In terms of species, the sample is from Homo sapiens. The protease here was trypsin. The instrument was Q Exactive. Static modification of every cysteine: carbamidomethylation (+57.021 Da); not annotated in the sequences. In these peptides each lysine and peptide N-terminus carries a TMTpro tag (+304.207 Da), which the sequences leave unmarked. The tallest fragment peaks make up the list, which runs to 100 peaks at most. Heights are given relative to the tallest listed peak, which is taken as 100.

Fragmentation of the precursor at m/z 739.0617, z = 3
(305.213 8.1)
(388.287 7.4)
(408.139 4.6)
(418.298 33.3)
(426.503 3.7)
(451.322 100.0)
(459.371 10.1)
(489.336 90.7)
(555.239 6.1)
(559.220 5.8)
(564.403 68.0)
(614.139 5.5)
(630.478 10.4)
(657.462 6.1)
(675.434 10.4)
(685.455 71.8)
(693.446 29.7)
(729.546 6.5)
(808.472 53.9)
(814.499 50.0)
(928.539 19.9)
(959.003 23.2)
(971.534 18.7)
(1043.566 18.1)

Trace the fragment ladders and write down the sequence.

The precursor appears at m/z 739.0617 with charge 3+; its neutral mass is 2214.163 Da.

Reading the y ions from the C-terminus, with water plus a proton (19.018) as the start:
y1 451.322: +432.304 = K(+304.21)
y2 564.403: +113.081 = L/I
y3 693.446: +129.043 = E
y4 808.472: +115.026 = D
y5 971.534: +163.062 = Y
The last y ion falls 1243.64 short of MH+, which corresponds to a gap that this step does not resolve

b series, read from the N-terminus, starting from a proton (1.007):
b1 418.298: +417.291 = L/I with the terminal +304.21
b2 489.336: +71.038 = A
b4 685.455: +196.119 = a gap (could be P + V, in either order)
b5 814.499: +129.044 = E
b6 928.539: +114.040 = N
b7 1043.566: +115.027 = D

Between the cleavages of b 1043.566 and y 971.534, by the precursor mass: 201.08 = a gap (could be N + S, in either order)

Sequence with mass gaps: LA(196.119 Da)END(201.08 Da)YDELK. L stands for leucine or isoleucine, which have the same mass.

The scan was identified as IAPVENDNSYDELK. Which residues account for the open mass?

The gap of 196.119 is PV, calculated 196.121.
The gap of 201.08 is NS, calculated 201.075.
Calculated mass 2214.167 Da; observed 2214.163 Da.

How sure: secure
Assignments: 451.322 (y1) | 489.336 (b2) | 685.455 (b4) | 564.403 (y2) | 808.472 (y4) | 814.499 (b5) | 418.298 (b1) | 693.446 (y3) | 928.539 (b6) | 971.534 (y5) | 1043.566 (b7) | 675.434 (y3-H2O) | 305.213 (intact tag) | 555.239 (internal PVEND) | 657.462 (a4) | 408.139 (internal YDE)